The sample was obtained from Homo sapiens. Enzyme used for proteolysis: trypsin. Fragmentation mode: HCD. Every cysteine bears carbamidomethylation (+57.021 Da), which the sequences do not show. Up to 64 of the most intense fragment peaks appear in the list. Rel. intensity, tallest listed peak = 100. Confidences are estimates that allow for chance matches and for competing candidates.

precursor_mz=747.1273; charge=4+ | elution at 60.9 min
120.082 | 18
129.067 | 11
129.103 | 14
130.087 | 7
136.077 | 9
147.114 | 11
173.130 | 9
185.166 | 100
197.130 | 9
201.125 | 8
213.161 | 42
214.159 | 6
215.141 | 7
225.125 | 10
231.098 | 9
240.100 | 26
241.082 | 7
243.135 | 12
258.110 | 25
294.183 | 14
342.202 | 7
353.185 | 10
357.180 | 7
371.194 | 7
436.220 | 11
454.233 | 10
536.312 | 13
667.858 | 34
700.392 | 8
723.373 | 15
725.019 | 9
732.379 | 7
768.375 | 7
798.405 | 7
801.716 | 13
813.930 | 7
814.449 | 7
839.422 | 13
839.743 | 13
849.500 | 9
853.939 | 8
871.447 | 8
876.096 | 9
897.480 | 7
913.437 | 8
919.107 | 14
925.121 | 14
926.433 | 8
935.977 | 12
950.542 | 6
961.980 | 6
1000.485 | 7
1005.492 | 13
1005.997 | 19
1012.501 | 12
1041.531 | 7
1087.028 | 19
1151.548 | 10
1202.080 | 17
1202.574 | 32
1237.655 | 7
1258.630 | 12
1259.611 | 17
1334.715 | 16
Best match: LVEQLTEYSTDKDEPPKDVFDELFK (confidence 0.99)
Modified residues: none | Elemental formula: C135H205N29O47 | Calculated monoisotopic mass: 2984.4543 Da | Mass error: +8.6 ppm | Explained intensity: 76% | Cleavages seen: 18 of 24 | Order taken from the database: L1-V2, T10-D11, K12-D13, P16-K17, F20-D21, E22-L23
Peak annotations:
120.082 | 18 F immonium
129.067 | 11 ?
129.103 | 14 y_1-H2O
130.087 | 7 y_1-NH3
136.077 | 9 Y immonium
147.114 | 11 y_1
173.130 | 9 ?
185.166 | 100 a_2
197.130 | 9 internal-LT-H2O
201.125 | 8 ?
213.161 | 42 b_2
214.159 | 6 ?
215.141 | 7 internal-LT
225.125 | 10 internal-EL-H2O
231.098 | 9 internal-TE
240.100 | 26 internal-EQ-H2O
241.082 | 7 ?
243.135 | 12 internal-EL
258.110 | 25 internal-EQ
294.183 | 14 y_2
342.202 | 7 b_3
353.185 | 10 internal-EQL-H2O
357.180 | 7 internal-VEQ
371.194 | 7 internal-EQL
436.220 | 11 ?
454.233 | 10 ?
536.312 | 13 y_4
667.858 | 34 y_11++
700.392 | 8 ?
723.373 | 15 y_12-H2O++
725.019 | 9 y_18+++
732.379 | 7 y_12++
768.375 | 7 ?
798.405 | 7 y_6
801.716 | 13 y_20+++
813.930 | 7 ?
814.449 | 7 ?
839.422 | 13 y_21+++
839.743 | 13 ?
849.500 | 9 ?
853.939 | 8 y_14++
871.447 | 8 ?
876.096 | 9 ?
897.480 | 7 y_7
913.437 | 8 ?
919.107 | 14 ?
925.121 | 14 y_23+++
926.433 | 8 ?
935.977 | 12 ?
950.542 | 6 ?
961.980 | 6 y_16++
1000.485 | 7 ?
1005.492 | 13 y_17++
1005.997 | 19 y_17++ iso1
1012.501 | 12 y_8
1041.531 | 7 ?
1087.028 | 19 y_18++
1151.548 | 10 y_19++
1202.080 | 17 y_20++
1202.574 | 32 y_20++ iso1
1237.655 | 7 y_10
1258.630 | 12 y_21++
1259.611 | 17 ?
1334.715 | 16 y_11